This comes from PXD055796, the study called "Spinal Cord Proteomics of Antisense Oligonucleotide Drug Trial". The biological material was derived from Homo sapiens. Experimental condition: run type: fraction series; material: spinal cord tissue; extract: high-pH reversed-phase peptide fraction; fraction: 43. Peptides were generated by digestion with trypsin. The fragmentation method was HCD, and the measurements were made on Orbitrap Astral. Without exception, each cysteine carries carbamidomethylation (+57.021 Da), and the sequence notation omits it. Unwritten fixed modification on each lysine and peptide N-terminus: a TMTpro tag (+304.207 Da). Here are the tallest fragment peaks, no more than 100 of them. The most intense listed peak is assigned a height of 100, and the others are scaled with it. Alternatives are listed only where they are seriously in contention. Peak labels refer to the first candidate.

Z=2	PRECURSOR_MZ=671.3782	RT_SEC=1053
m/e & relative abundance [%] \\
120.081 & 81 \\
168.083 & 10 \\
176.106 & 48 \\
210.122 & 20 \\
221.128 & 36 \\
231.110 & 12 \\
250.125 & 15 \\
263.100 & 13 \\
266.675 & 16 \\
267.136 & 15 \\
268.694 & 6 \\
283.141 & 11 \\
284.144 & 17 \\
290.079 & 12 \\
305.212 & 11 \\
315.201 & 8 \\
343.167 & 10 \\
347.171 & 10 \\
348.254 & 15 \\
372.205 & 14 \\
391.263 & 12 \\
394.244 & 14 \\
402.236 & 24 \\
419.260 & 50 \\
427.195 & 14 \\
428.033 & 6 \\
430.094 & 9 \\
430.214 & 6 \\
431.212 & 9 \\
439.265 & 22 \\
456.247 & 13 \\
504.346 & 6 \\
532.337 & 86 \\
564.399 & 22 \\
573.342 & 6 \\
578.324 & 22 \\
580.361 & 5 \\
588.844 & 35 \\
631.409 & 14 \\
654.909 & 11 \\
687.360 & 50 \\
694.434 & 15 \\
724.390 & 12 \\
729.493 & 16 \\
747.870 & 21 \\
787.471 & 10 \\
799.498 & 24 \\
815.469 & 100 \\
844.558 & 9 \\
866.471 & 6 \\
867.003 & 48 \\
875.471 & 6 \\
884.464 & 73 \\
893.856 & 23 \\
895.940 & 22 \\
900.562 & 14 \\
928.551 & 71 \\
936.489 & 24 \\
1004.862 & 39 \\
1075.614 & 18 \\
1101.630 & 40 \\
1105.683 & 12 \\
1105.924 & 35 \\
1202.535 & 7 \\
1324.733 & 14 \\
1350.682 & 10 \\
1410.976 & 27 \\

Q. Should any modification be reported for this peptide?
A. No, nothing to report.

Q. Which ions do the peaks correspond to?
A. immonium F = 120.08, y2 = 267.14, cleaved tag = 305.21, a1 = 391.26, b1 = 419.26, a2 = 504.35, b2 = 532.34, a4 = 787.47, b4 = 815.47, a5 = 900.56, b5 = 928.55, b6 = 1075.61

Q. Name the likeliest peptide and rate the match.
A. NLPWLFTF (confidence 95%)

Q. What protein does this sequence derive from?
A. Band 4.1-like protein 2 (EPB41L2, O43491), residues 285 to 292.

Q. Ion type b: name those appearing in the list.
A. b1, b2, b4, b5 and b6.

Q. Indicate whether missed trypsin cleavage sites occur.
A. There are none.